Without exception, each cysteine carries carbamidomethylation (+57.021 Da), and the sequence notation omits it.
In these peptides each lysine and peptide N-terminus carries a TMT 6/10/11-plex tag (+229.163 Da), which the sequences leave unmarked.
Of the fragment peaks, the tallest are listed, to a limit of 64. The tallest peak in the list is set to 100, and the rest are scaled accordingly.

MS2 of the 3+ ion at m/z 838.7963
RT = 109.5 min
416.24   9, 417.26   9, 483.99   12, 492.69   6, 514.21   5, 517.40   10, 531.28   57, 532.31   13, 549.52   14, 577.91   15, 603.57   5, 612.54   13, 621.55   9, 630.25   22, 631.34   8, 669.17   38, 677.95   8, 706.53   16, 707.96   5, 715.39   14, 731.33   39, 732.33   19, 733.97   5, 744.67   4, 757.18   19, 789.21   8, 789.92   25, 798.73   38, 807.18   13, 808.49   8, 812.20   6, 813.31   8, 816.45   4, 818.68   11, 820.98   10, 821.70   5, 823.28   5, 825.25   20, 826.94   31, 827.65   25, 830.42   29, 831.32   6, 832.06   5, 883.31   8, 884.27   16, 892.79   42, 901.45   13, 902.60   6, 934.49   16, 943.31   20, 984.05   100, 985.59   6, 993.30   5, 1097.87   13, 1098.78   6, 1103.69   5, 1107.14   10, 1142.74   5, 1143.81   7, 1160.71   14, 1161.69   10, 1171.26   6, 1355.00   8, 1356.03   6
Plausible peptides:
#1 SVTPTPTALGSIGTTAVTVNNQR: 99%
Modified residues: only the fixed ones | Elemental formula: C104[13C]4H185N30[15N]O37 | Calculated mass: 2513.3652 Da | Matched intensity: 66% | Cleavages seen: 14 of 22 | Protein match: Tenascin (PAPYR_951, A0ABQ8UT77) | Taxon: Paratrimastix pyriformis | Measured neutral mass: 2513.367 Da | Residues the ladder does not order: S1-V2, P4-T5, P6-L9, N21-R23
Annotated peaks:
416.24 → b2
417.26 → y3
514.21 → y4-NH3
517.40 → b3
531.28 → y4
532.31 → y4 iso1
549.52 → b9^2+
577.91 → b10^2+
612.54 → b11-H2O^2+
621.55 → b11^2+
630.25 → y5
631.34 → y5 iso1
669.17 → b12-H2O^2+
677.95 → b12^2+
706.53 → b13^2+
715.39 → b5
731.33 → y6
732.33 → y6 iso1
757.18 → b14^2+ or y15-H2O^2+
798.73 → b15-H2O^2+
813.31 → y7-NH3
830.42 → y7
831.32 → y7 iso1
892.79 → b17^2+
901.45 → y8
902.60 → y8 iso1
943.31 → b18^2+
984.05 → b19-H2O^2+
1103.69 → y10
1160.71 → y11
1161.69 → y11 iso1

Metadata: The material is from Paratrimastix pyriformis. Digestion protease: trypsin. These are CID spectra acquired on Orbitrap Fusion. Expect fragment mass errors of up to 0.5 m/z.